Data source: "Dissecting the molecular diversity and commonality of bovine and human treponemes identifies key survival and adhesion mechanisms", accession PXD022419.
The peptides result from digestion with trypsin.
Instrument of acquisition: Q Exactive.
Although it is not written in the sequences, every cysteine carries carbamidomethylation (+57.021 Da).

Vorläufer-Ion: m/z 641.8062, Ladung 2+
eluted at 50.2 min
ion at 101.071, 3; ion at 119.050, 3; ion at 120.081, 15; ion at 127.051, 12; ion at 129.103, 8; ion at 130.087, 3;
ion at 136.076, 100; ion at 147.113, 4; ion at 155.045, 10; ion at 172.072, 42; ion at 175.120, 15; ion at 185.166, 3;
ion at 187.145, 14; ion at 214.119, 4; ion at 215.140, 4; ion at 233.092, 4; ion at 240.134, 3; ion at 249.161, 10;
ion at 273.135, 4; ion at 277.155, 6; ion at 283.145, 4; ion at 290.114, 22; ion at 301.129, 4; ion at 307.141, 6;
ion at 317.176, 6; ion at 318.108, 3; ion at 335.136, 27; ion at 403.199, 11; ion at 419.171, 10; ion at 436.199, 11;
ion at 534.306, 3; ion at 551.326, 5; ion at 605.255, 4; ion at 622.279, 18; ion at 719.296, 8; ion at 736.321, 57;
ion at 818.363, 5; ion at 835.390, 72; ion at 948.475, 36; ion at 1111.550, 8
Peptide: GNYLVNWCTR 99%
Mods: only the fixed ones; Precursor mass error: +4.2 ppm; Intensity explained: 77%; Backbone bonds with an ion: 7 of 9; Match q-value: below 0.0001; Protein: Valine--tRNA ligase (valS, A0A0B7H1N8); Measured neutral mass: 1281.598 Da; Order taken from the database: G1-N2, C8-T9
Matched peaks:
136.076  Imm-Y
835.390  y6
736.321  y5
172.072  b2
948.475  y7
335.136  b3
622.279  y4
175.120  y1
436.199  y3
155.045  b2-17
419.171  y3-17
249.161  internal YL-28
719.296  y5-17
277.155  internal YL
307.141  a3
818.363  y6-17
301.129  internal NW
273.135  internal NW-28
605.255  y4-17
214.119  internal VN
318.108  b3-17